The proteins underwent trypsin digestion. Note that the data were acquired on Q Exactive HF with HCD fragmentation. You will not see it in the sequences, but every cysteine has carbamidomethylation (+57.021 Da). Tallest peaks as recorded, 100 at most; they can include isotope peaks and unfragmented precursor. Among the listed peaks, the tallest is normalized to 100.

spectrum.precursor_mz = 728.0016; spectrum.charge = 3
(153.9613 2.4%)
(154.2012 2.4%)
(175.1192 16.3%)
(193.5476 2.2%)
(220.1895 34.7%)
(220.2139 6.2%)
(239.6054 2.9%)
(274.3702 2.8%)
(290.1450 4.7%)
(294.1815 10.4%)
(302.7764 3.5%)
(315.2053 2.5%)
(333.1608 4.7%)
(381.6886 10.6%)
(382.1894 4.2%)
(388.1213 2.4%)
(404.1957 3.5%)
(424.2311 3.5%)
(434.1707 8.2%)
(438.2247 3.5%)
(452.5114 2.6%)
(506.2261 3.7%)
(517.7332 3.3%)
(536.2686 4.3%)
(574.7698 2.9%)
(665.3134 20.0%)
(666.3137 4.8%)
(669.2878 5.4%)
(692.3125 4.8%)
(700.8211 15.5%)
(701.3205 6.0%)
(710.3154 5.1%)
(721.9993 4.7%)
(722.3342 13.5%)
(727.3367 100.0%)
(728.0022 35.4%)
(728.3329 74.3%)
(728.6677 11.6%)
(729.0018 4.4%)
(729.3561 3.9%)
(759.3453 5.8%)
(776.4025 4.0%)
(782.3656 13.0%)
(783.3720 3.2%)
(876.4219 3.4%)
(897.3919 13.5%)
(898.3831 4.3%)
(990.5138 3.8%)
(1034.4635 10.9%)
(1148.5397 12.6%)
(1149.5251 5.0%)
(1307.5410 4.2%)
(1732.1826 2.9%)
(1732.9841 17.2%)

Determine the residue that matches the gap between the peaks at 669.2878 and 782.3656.
The gap is 113.0778, which matches leucine or isoleucine (L/I), residue mass 113.0841.

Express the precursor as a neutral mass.
(m/z − 1.00728) × 3 = 2180.983 Da.

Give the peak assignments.
175.12 y1 +R
290.15 y2 +D
506.23 y4 +SE
669.29 y5 +Y
782.37 y6 +L
897.39 y7 +D
1034.46 y8 +H
517.73 y8 2+
1307.54 y11 +SAD
759.35 y13 2+ +PI
536.27 b4
665.31 b5 +E
333.16 b5 2+
381.69 b6 2+ +P
438.22 b7 2+ +I
1148.54 b10 +SAD
574.77 b10 2+
700.82 b12 2+ +HD
692.31 b12-NH3 2+
722.00 p-H2O 3+
722.33 p-NH3 3+
728.00 p 3+
382.19 b6 2+ M+1
666.31 b5 M+1
701.32 b12 2+ M+1
728.33 p 3+ M+1
728.67 p 3+ M+2
729.00 p 3+ M+3
783.37 y6 M+1

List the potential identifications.
RNQHEPISADHDLYSEDR (99%)

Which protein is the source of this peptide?
RE31024p (CG3192-RB, C7LAB3), residues 119 to 136; it is shared, with other genes numbering 1.

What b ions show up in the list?
b4, b5, b6, b7, b10 and b12.

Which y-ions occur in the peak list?
y1, y2, y4, y5, y6, y7, y8, y11 and y13.